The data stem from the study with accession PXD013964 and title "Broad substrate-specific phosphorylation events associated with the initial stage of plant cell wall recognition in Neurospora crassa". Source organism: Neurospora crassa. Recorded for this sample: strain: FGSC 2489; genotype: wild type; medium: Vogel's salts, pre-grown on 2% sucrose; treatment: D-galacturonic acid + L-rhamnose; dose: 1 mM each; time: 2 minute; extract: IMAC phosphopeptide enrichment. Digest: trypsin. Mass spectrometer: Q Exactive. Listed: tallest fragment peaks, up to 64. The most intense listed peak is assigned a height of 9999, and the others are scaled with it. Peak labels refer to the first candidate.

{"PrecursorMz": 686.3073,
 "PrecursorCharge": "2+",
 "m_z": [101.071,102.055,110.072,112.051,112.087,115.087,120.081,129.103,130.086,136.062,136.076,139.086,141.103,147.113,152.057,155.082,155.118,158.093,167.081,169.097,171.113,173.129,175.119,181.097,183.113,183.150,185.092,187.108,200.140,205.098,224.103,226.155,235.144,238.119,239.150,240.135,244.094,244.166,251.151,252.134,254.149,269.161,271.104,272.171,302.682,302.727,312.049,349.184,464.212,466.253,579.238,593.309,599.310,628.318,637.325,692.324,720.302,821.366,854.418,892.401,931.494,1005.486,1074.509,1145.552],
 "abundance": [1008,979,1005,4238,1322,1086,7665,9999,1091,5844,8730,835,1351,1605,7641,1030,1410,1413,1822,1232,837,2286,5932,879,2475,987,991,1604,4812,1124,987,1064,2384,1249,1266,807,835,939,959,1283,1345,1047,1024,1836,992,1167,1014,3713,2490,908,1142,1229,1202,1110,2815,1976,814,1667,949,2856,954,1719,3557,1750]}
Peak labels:
y_1 +R	175.119
y_3 +SS	349.184
y_4 +D	464.212
y_5 +D	579.238
y_6 +L	692.324
y_7 +E	821.366
y_8 +A	892.401
y_9 +L	1005.486
b_2 +KA	200.140
y_1-NH3	158.093
y_10-H3PO4	1074.509
y_11-H3PO4	1145.552
b_2-NH3	183.113
b_3-H3PO4	269.161
prec-H3PO4^2+	637.325
imm(E)	102.055
imm(R-NH3)	112.087
Call: KAS[Phospho]LAELDDSSR
Confidence: probable, 90%
Modifications: phosphorylation on S3
Molecular formula: C52H91N16O25P
Explained intensity: 31%
Cleavages seen: 9 of 11
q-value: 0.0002
Species: Neurospora crassa
Observed mass: 1370.600 Da